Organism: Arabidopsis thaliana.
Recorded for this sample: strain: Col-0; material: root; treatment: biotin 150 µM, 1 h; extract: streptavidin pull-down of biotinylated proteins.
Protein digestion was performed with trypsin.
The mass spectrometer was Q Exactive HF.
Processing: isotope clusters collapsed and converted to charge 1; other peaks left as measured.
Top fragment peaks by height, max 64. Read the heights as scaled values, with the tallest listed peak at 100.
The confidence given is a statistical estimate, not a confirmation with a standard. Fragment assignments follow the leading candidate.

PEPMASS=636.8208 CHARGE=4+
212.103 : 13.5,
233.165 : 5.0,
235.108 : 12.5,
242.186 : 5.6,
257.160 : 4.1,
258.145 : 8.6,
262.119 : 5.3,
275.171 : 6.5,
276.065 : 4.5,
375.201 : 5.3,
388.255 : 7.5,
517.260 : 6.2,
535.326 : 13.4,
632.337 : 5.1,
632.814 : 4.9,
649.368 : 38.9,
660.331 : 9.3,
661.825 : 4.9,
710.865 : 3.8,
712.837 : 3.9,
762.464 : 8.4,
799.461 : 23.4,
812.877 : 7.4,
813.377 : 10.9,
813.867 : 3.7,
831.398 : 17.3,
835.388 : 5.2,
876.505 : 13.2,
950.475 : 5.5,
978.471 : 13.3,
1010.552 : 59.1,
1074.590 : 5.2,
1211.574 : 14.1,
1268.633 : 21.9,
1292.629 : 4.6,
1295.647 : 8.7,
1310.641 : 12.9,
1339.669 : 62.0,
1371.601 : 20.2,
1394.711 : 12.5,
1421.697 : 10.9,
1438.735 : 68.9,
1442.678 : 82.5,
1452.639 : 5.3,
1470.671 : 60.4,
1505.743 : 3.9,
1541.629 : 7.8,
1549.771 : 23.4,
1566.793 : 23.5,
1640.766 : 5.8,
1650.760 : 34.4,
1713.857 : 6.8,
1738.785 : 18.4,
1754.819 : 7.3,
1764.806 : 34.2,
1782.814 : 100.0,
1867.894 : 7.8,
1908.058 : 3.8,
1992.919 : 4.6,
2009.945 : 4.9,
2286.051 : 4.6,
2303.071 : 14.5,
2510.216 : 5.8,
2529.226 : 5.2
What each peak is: no assignments
Shortlist: none found
Observed mass: 2543.254 Da